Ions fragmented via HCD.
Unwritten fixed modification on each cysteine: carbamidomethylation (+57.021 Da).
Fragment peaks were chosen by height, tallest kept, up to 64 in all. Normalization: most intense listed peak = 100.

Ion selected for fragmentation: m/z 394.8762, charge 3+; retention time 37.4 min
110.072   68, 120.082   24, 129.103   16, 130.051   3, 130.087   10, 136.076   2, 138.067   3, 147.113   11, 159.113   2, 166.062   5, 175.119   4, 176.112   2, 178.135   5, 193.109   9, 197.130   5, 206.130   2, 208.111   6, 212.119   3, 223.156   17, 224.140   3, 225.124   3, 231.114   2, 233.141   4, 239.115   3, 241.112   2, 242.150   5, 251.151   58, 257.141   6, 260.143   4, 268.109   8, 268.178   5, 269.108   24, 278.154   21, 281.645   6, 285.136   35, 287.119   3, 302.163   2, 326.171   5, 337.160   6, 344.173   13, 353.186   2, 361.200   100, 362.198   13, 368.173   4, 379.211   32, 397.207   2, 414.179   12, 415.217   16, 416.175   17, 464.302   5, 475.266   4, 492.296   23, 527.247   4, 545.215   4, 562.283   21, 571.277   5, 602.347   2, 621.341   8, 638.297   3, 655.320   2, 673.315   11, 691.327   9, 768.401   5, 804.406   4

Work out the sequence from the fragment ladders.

The uncharged mass of the precursor at m/z 394.8762 (3+) is 1181.607 Da.

Reading the y ions from the C-terminus, with water plus a proton (19.018) as the start:
y1 147.113: +128.095 = K
y2 278.154: +131.041 = M
y3 415.217: +137.063 = H
y4 562.283: +147.066 = F
y5 691.327: +129.044 = E
y6 804.406: +113.079 = L/I
Between the last y ion and the whole peptide (MH+): 378.21 = an unread stretch

Starting from a proton (1.007), the b series reads from the N-terminus:
b2 251.151: +250.144 = a gap that could be H + L/I
b3 379.211: +128.060 = Q
b4 492.296: +113.085 = L/I
b5 621.341: +129.045 = E
b6 768.401: +147.060 = F
MH+ minus water minus the last b ion: 396.20 = an unread stretch

So far the sequence reads [gap 250.144]QLEFHMK, with masses in place of the unread parts. L is written for L/I.

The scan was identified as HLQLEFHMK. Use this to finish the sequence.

250.144 Da is HL, whose residues add up to 250.143.
Peptide mass: 1181.602 Da (calculated).

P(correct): 0.99
Interpreted peaks:
ion	m/z
imm(H)	110.07
imm(F)	120.08
y1-H2O	129.10
y1-NH3	130.09
y1	147.11
y3 2+	208.11
a2	223.16
b2-H2O	233.14
internal HM-CO	241.11
internal LQ	242.15
b2	251.15
internal FH-CO	257.14
y2-H2O	260.14
internal HM	269.11
y2	278.15
y4 2+	281.65
internal FH	285.14
y5-H2O 2+	337.16
b3-H2O	361.20
b3	379.21
y3-H2O	397.21
internal EFH	414.18
y3	415.22
internal FHM	416.18
a4	464.30
b4-NH3	475.27
b4	492.30
y4	562.28
b5	621.34
y5-H2O	673.32
y5	691.33
b6	768.40
y6	804.41